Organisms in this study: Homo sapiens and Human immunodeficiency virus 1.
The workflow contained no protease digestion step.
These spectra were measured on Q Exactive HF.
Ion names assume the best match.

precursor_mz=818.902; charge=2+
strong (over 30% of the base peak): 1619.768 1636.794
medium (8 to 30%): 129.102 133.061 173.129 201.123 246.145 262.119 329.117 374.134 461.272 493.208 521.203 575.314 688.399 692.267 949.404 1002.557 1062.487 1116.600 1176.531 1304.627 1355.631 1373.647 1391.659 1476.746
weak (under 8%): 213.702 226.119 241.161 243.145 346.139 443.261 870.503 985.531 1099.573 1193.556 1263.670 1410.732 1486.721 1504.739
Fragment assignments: y(1) 133.061 | y(2) 246.145 | y(4) 461.272 | y(5) 575.314 | y(6) 688.399 | y(9) 1002.557 | y(10) 1116.600 | y(11) 1263.670 | y(12) 1410.732 | b(3) 374.134 | b(4) 521.203 | b(6) 692.267 | b(8) 949.404 | b(9) 1062.487 | b(10) 1176.531 | b(11) 1304.627 | b(12) 1391.659 | b(13) 1504.739 | y(4)-H2O 443.261 | y(9)-NH3 985.531 | y(10)-NH3 1099.573 | b(12)-H2O 1373.647 | b(13)-H2O 1486.721 | a(3) 346.139 | a(4) 493.208 | a(13) 1476.746 | prec 1636.794 | internal SI-CO 173.129 | internal SI 201.123 | internal NK 243.145 | internal FN 262.119
Possible peptides:
- [Gln->pyro-Glu]-QDFFNGKELNKSIN [near certain, 99%]
PTMs: cyclisation to pyroglutamate on the N-terminus
Formula: C73H109N19O24
Intensity explained: 78%
Backbone bonds with an ion: 11 of 13
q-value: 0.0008
Stretches of unproven order: Q1-D2, K7-E8